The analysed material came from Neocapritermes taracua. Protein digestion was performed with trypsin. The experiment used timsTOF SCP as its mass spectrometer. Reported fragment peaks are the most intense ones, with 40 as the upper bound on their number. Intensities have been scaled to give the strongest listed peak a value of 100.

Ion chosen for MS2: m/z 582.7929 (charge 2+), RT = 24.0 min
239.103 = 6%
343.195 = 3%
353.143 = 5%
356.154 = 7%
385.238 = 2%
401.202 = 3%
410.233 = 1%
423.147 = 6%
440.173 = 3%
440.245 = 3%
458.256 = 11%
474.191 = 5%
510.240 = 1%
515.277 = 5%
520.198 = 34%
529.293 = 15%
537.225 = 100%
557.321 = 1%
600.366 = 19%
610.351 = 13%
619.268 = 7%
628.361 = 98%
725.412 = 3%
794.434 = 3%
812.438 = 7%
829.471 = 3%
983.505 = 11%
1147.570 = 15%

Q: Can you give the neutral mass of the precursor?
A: The neutral mass is 1163.571 Da, from (m/z − 1.00728) × 2.

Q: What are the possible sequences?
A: KDTIAVPSNGY
Estimated probability: 99%

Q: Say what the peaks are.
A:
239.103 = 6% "y2"
343.195 = 3% "?"
353.143 = 5% "y3"
356.154 = 7% "internal PSNG"
385.238 = 2% "internal TIAV"
401.202 = 3% "internal DTIA"
410.233 = 1% "?"
423.147 = 6% "y4-NH3"
440.173 = 3% "y4"
440.245 = 3% "b4-H2O"
458.256 = 11% "b4"
474.191 = 5% "?"
510.240 = 1% "?"
515.277 = 5% "?"
520.198 = 34% "y5-NH3"
529.293 = 15% "b5"
537.225 = 100% "y5"
557.321 = 1% "?"
600.366 = 19% "a6"
610.351 = 13% "b6-H2O"
619.268 = 7% "y6-NH3"
628.361 = 98% "b6"
725.412 = 3% "b7"
794.434 = 3% "b8-H2O"
812.438 = 7% "b8"
829.471 = 3% "?"
983.505 = 11% "b10"
1147.570 = 15% "?"